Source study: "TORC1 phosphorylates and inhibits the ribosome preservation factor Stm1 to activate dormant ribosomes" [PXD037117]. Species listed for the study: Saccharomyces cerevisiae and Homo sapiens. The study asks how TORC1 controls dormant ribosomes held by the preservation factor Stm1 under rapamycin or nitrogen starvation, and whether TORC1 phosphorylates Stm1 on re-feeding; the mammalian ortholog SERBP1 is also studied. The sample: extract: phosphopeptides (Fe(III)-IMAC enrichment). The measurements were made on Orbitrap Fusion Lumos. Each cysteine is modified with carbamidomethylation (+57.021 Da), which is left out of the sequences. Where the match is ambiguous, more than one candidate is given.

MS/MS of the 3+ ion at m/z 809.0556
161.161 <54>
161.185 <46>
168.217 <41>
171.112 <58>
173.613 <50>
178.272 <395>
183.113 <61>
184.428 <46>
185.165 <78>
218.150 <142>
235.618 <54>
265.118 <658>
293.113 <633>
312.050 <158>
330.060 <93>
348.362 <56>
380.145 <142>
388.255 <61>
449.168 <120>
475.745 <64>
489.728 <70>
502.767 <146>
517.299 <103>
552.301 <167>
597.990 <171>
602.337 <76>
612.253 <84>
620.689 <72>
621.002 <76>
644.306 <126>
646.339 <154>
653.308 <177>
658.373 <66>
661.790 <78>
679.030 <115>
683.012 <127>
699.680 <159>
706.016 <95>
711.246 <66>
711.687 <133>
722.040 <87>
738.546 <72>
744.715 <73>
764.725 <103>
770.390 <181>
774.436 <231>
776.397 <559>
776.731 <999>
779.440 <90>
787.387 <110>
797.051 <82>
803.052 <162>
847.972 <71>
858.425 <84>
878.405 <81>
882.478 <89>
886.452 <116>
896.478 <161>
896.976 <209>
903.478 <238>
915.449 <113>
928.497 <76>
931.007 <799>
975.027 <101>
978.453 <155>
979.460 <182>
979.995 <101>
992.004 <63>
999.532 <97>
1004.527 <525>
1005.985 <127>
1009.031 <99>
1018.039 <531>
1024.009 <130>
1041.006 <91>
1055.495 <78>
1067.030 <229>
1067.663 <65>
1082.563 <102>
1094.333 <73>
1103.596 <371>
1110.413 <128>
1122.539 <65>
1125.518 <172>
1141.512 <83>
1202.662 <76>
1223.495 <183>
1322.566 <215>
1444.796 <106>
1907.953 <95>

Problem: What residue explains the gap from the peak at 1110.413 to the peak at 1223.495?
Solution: A residue mass of 113.084, that of leucine or isoleucine (L/I), matches the observed gap of 113.082.

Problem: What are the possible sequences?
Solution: {"YESSPS(ph)HIELVVTEKEEAVAK": "95%"}

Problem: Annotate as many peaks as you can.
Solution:
171.112 int(AV)
218.150 y2
265.118 a2
293.113 b2
380.145 b3
388.255 y4
449.168 b4-H2O
502.767 y9^2+
517.299 y5
552.301 y10^2+
612.253 b10^2+
646.339 y6
658.373 y12^2+
661.790 b11^2+
711.687 y19^3+
774.436 y7
776.397 precursor-H3PO4^3+
776.731 precursor-H3PO4^3+ iso1
779.440 y14^2+
803.052 precursor-H2O^3+
847.972 y15^2+
882.478 y16-H3PO4^2+
886.452 y8-NH3
903.478 y8
931.007 y17-H3PO4^2+
979.995 y17^2+
1004.527 y9
1005.985 b18-H3PO4^2+
1018.039 y19-H3PO4^2+
1067.030 y19^2+
1082.563 y20-H3PO4^2+
1103.596 y10
1110.413 b9
1122.539 y20-H2O^2+
1125.518 b10-H3PO4
1202.662 y11
1223.495 b10
1322.566 b11
1444.796 y13